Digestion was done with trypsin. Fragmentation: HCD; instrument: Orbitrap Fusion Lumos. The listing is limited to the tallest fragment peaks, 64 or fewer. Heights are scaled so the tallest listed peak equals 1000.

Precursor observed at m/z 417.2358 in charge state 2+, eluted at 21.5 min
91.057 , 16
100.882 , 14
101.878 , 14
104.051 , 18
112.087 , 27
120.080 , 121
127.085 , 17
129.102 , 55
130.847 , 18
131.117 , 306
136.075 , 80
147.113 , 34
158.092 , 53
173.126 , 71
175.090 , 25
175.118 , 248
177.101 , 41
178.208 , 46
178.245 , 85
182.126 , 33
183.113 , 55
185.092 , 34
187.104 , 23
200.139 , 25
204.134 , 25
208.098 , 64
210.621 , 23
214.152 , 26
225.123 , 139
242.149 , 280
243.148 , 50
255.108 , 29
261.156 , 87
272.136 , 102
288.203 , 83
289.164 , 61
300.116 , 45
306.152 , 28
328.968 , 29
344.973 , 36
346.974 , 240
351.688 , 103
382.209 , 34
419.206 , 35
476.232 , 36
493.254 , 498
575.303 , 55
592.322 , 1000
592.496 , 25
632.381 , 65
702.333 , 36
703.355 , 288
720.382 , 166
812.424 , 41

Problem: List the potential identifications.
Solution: LQVGFNR (confidence 99%)

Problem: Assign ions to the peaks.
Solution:
112.087 imm. R-NH3
120.080 imm. F
158.092 y1-NH3
175.118 y1
214.152 a2
225.123 b2-NH3
242.149 b2
272.136 y2-NH3
289.164 y2
419.206 y3-NH3
476.232 y4-NH3
493.254 y4
575.303 y5-NH3
592.322 y5
703.355 y6-NH3
720.382 y6